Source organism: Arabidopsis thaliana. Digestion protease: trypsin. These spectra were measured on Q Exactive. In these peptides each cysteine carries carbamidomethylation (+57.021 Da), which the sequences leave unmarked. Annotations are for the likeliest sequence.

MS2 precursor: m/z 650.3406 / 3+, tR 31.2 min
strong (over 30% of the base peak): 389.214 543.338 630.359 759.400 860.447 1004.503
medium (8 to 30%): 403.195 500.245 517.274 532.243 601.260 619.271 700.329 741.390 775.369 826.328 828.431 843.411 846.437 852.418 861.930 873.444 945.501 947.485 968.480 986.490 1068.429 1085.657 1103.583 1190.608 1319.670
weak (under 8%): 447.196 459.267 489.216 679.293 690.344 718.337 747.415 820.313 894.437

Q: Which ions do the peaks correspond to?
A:
| m/z | ion |
|---|---|
| 1004.503 | y10 |
| 759.400 | b7 |
| 630.359 | b6 |
| 860.447 | y8 |
| 389.214 | y4 |
| 846.437 | b8 |
| 947.485 | y9 |
| 532.243 | int. PGTFE |
| 517.274 | y5 |
| 843.411 | y8-NH3 |
| 828.431 | b8-H2O |
| 986.490 | y10-H2O |
| 500.245 | y5-NH3 |
| 775.369 | y15-H2O 2+ |
| 1319.670 | b13 |
| 945.501 | b9 |
| 1190.608 | b12 |
| 873.444 | b17 2+ |
| 852.418 | y17-H2O 2+ |
| 619.271 | int. PGTFES |
| 741.390 | b7-H2O |
| 1103.583 | y11 |

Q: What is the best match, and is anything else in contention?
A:
- VKPGTFESVGSTELQNAGK (confidence 0.99)